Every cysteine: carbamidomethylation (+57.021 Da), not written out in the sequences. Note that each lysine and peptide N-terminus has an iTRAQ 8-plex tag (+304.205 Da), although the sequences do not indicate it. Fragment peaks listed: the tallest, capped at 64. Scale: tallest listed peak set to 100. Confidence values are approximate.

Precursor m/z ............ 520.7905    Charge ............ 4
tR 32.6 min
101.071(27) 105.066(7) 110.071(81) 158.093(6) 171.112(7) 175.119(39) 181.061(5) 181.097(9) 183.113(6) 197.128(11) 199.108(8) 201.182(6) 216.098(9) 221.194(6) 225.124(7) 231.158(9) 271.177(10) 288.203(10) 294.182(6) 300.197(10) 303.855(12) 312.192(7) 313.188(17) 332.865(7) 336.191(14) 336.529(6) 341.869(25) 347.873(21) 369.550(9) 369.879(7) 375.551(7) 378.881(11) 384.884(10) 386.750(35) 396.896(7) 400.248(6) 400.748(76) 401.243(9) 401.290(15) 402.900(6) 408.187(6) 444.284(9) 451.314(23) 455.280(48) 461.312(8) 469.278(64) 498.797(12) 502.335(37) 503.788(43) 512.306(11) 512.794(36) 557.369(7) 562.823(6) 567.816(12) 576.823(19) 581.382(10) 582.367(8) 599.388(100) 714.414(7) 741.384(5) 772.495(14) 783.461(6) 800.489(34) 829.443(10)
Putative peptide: RLPEHSQVDDPTLLR
ID confidence: 0.99
Formula: C83[13C]7H150N27[15N]O28; Monoisotopic mass: 2079.1380 Da; Bond coverage: 12 of 14; From protein: Translation initiation factor eIF2B subunit delta (EIF2B4, A0A8C2P2C5); Position in protein: 164-178
Peak identities:
101.071(27)(Q immonium) 105.066(7)(unknown) 110.071(81)(H immonium) 158.093(6)(y1-NH3) 171.112(7)(internal PT-CO) 175.119(39)(y1) 181.061(5)(unknown) 181.097(9)(internal PT-H2O) 183.113(6)(unknown) 197.128(11)(unknown) 199.108(8)(internal PT) 201.182(6)(unknown) 216.098(9)(internal SQ) 221.194(6)(unknown) 225.124(7)(unknown) 231.158(9)(b1^2) 271.177(10)(y2-NH3) 288.203(10)(y2) 294.182(6)(internal PTL-H2O) 300.197(10)(y5^2) 303.855(12)(unknown) 312.192(7)(internal PTL) 313.188(17)(b5^3) 332.865(7)(unknown) 336.191(14)(unknown) 336.529(6)(unknown) 341.869(25)(unknown) 347.873(21)(unknown) 369.550(9)(unknown) 369.879(7)(unknown) 375.551(7)(unknown) 378.881(11)(unknown) 384.884(10)(b7^3) 386.750(35)(unknown) 396.896(7)(unknown) 400.248(6)(unknown) 400.748(76)(b4^2) 401.243(9)(unknown) 401.290(15)(y3) 402.900(6)(unknown) 408.187(6)(unknown) 444.284(9)(unknown) 451.314(23)(unknown) 455.280(48)(unknown) 461.312(8)(b1) 469.278(64)(b5^2) 498.797(12)(unknown) 502.335(37)(y4) 503.788(43)(b6-H2O^2) 512.306(11)(unknown) 512.794(36)(b6^2) 557.369(7)(b2-NH3) 562.823(6)(unknown) 567.816(12)(b7-H2O^2) 576.823(19)(b7^2) 581.382(10)(y5-H2O) 582.367(8)(y5-NH3) 599.388(100)(y5) 714.414(7)(y6) 741.384(5)(b10^2) 772.495(14)(a4) 783.461(6)(b4-NH3) 800.489(34)(b4) 829.443(10)(y7)

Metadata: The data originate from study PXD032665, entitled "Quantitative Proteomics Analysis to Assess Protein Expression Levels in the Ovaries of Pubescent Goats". Biological source: Capra hircus. Conditions of this sample: strain: Anhui white goat; material: ovary; itraq mix: prepubertal and pubertal ovaries. enzyme=trypsin. The instrument was Q Exactive HF.